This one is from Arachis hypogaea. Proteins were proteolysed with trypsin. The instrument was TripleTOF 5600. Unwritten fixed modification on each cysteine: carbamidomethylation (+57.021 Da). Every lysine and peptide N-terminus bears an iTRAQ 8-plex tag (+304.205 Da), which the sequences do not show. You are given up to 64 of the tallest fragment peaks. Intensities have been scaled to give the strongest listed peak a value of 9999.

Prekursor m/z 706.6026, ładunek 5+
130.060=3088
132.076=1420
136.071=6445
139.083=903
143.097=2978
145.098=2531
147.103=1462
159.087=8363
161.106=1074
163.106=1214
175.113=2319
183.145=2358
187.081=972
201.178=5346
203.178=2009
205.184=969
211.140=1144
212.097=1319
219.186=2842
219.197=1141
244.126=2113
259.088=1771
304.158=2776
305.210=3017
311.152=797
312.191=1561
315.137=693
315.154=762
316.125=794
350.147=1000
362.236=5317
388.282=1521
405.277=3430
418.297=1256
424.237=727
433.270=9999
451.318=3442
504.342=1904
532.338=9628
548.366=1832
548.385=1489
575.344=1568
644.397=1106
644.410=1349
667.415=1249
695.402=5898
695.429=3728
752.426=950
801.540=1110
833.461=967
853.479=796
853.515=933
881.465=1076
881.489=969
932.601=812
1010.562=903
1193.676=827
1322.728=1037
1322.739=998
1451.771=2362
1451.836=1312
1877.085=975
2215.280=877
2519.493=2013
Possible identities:
1. GAVYWEPNKPLTIEEFNMPRPK, near certain
Monoisotopic mass: 3527.9367 Da
Matched intensity: 36%
Bonds covered: 12 of 21
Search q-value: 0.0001
Protein: Enoyl reductase (ER) domain-containing protein (Ahy_A03g012282, A0A445DSZ0)
Identified fragments: 312.19 is internal PLT; 362.24 is b(1)+; 405.28 is a(2)+; 433.27 is b(2)+; 451.32 is y(1)+; 504.34 is a(3)+; 532.34 is b(3)+; 548.37 is y(2)+; 695.40 is b(4)+; 801.54 is y(4)+; 833.46 is y(11)++; 881.49 is b(5)+; 1193.68 is y(7)+; 1322.73 is y(8)+; 1451.77 is y(9)+